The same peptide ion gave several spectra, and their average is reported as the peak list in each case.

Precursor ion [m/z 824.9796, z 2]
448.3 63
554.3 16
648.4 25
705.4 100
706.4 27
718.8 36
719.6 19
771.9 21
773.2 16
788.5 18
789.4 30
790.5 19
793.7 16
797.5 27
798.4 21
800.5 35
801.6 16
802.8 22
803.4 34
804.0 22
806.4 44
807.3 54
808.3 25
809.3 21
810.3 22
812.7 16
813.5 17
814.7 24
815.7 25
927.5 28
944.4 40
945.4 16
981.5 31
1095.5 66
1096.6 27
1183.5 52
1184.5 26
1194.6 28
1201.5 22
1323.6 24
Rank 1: VLIEVNYLGTVSLTK (firm)
Formula: C76H129N17O23
Calculated monoisotopic mass: 1647.9447 Da
Explained intensity: 48%
Cleavages seen: 8 of 14
Annotated peaks:
448.3 63 y4+
554.3 16 b5+
648.4 25 y6+
705.4 100 y7+
706.4 27 y7+ iso1
718.8 36 y13++
719.6 19 none
771.9 21 none
773.2 16 none
788.5 18 none
789.4 30 none
790.5 19 none
793.7 16 none
797.5 27 none
798.4 21 none
800.5 35 none
801.6 16 none
802.8 22 none
803.4 34 none
804.0 22 none
806.4 44 none
807.3 54 none
808.3 25 none
809.3 21 none
810.3 22 none
812.7 16 none
813.5 17 b7-H2O+
814.7 24 none
815.7 25 none
927.5 28 b8-NH3+
944.4 40 b8+
945.4 16 b8+ iso1
981.5 31 y9+
1095.5 66 y10+
1096.6 27 y10+ iso1
1183.5 52 none
1184.5 26 none
1194.6 28 y11+
1201.5 22 b11+
1323.6 24 y12+

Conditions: The sample was prepared from Rattus norvegicus. The experiment used CID for fragmentation. Fragment m/z values are accurate only to about 0.5.